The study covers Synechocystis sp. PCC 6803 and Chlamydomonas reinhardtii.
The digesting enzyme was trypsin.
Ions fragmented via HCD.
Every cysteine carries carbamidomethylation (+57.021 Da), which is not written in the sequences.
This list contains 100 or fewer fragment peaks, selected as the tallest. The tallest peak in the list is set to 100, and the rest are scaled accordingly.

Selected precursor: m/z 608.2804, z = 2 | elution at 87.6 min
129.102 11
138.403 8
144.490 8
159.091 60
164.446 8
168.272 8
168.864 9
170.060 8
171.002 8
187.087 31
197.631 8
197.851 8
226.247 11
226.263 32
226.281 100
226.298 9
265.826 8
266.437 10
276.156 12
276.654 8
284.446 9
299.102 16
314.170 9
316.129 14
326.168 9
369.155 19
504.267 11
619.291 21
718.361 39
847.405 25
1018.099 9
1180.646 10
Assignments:
imm(W) 159.091
y(6) 718.361
y(7) 847.405
y(5) 619.291
b(3) 369.155
y(2) 276.156
y(1)-H2O 129.102
y(4) 504.267
int VDV 314.170
Proposed peptide: (pyro)-QAWEVDVEEK - confident, 99%
Formula: C54H78N12O20
Precursor error: +0.6 ppm
Share of listed intensity explained: 37%
Cleavages seen: 5 of 9
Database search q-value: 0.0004
Species: Chlamydomonas reinhardtii
Neutral mass: 1214.546 Da
Order not shown by the fragments: Q1-W3, V7-E8, E9-K10